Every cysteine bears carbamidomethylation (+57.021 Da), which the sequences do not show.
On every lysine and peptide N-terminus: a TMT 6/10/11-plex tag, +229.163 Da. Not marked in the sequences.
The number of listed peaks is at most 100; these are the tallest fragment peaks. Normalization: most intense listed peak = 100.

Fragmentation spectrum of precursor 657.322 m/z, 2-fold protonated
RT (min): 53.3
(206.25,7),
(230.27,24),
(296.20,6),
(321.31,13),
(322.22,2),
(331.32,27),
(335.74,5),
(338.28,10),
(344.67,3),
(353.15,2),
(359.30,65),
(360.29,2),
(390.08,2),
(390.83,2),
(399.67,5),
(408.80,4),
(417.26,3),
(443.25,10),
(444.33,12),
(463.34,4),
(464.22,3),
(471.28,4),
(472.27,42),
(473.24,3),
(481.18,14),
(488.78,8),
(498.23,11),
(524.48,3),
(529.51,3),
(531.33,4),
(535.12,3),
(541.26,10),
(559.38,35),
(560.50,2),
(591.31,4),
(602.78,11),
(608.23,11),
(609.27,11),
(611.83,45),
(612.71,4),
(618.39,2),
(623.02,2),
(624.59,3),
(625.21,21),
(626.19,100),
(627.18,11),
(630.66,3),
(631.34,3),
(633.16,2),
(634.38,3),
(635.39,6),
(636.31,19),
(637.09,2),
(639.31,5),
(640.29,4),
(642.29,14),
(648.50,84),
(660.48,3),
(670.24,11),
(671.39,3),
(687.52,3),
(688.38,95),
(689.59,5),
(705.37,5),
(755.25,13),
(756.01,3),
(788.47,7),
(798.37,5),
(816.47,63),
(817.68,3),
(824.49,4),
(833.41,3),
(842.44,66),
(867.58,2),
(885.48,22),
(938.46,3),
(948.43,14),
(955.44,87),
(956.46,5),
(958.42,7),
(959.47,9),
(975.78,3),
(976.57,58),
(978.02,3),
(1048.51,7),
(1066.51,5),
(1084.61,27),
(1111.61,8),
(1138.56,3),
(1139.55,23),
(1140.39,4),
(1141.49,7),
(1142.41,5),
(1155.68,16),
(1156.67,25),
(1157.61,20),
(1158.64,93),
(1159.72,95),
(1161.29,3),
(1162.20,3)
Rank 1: ELSEQCYR (prob. 0.99)
Mods: only the fixed ones; Molecular formula: C52[13C]4H89N14[15N]O19S; Bond coverage: 7 of 7; Source protein: RNA helicase (PAPYR_12712, A0ABQ8U823); Protein positions: 187-194; Protein's organism: Paratrimastix pyriformis; Order not shown by the fragments: none
Annotated peaks: y4+ 626.19, b4+ 688.38, y7+ 955.44, p-H2O++ 648.50, y6+ 842.44, b1+ 359.30, b5+ 816.47, b6+ 976.57, b2+ 472.27, b3+ 559.38, a1+ 331.32, b7+ 1139.55, y3-NH3+ 481.18, y5+ 755.25, a2+ 444.33, y3+ 498.23, y4+ 13C 627.18, y2+ 338.28, b3-H2O+ 541.26, b6-NH3+ 959.47, a5+ 788.47, b6-H2O+ 958.42, b5-H2O+ 798.37, y7+ 13C 956.46, b7+ 13C 1140.39, a3+ 531.33, b2+ 13C 473.24, y7-NH3+ 938.46, b3+ 13C 560.50, b1+ 13C 360.29

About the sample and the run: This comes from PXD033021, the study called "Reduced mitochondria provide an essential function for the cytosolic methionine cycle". This sample is of Paratrimastix pyriformis origin. Sample conditions: material: cells; tmt channels: differential centrifugation subcellular fractions (LOPIT). The proteins had been digested by trypsin. Instrument: Orbitrap Fusion; fragmentation: CID. Fragments were measured at unit resolution, so match them within 0.5 m/z.